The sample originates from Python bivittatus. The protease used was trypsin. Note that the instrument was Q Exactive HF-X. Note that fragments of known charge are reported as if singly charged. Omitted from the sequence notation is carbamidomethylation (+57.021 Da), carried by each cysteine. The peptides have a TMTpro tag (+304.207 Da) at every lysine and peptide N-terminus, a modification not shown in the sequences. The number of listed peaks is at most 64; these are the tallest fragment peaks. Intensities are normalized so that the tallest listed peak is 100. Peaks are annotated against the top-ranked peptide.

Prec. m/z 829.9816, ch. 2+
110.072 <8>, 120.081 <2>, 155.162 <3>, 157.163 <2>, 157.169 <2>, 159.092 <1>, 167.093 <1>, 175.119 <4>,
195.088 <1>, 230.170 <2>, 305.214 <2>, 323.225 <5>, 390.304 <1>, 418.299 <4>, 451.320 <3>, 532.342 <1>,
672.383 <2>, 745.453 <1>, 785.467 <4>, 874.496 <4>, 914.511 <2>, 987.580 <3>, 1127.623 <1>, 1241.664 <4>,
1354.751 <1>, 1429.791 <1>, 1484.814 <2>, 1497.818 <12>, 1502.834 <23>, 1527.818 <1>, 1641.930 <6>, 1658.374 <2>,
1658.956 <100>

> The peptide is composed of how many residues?
11 residues in total.

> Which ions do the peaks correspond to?
175.119 y1 +R; 672.383 y5; 785.467 y6 +L; 914.511 y7 +E; 1127.623 y9 +NV; 1241.664 y10 +N; 418.299 b1 +L; 532.342 b2 +N; 745.453 b4 +NV; 874.496 b5 +E; 987.580 b6 +L; 390.304 a1; 1658.956 prec; 159.092 imm. W; 305.214 intact tag

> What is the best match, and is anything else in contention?
LNNVELPTWLR
Reliability: almost certain, 99%
Could also be: none

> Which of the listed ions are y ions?
y1, y5, y6, y7, y9 and y10.